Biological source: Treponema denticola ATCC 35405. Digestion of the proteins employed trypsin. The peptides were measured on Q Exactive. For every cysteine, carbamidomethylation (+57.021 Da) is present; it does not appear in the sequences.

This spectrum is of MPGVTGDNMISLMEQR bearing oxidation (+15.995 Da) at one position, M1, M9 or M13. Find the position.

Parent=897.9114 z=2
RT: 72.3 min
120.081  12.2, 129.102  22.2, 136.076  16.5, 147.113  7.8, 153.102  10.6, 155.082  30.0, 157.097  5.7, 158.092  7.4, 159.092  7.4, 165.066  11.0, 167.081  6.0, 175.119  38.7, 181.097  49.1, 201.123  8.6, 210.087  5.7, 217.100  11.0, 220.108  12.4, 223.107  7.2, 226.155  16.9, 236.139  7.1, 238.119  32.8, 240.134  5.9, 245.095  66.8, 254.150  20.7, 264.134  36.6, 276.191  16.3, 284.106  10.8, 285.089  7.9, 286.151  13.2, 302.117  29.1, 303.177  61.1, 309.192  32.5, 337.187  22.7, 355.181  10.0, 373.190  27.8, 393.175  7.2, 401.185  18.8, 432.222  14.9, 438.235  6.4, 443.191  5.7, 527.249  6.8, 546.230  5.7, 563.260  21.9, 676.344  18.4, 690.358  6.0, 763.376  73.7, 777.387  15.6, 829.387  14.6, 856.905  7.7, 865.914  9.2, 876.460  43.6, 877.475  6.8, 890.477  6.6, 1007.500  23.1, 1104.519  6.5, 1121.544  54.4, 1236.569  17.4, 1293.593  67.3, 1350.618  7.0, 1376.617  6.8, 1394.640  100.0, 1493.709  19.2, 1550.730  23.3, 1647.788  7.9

Supporting ion data: b2 at 245.095, y11 at 1293.593 and y12 at 1394.640. Fit: M1, not M9. The modification must be on M1, not on M13, to fit y6 at 763.376, y11 at 1293.593 and y12 at 1394.640. The site is M1, and the peptide is written M[Oxidation]PGVTGDNMISLMEQR.

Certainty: 99%
Peak identities: 129.102 (internal GV-CO); 155.082 (internal PG); 157.097 (internal GV); 158.092 (y1-NH3); 175.119 (y1); 181.097 (b2-CH4SO); 201.123 (internal VT); 217.100 (a2); 238.119 (b3-CH4SO); 245.095 (b2); 254.150 (internal PGV); 284.106 (b3-H2O); 286.151 (y2-NH3); 302.117 (b3); 303.177 (y2); 337.187 (b4-CH4SO); 373.190 (a4); 401.185 (b4); 432.222 (y3); 438.235 (b5-CH4SO); 527.249 (internal PGVTGD); 546.230 (y4-NH3); 563.260 (y4); 676.344 (y5); 763.376 (y6); 865.914 (prec-CH4SO++); 876.460 (y7); 1007.500 (y8); 1104.519 (y9-NH3); 1121.544 (y9); 1236.569 (y10); 1293.593 (y11); 1376.617 (y12-H2O); 1394.640 (y12); 1493.709 (y13); 1550.730 (y14); 1647.788 (y15)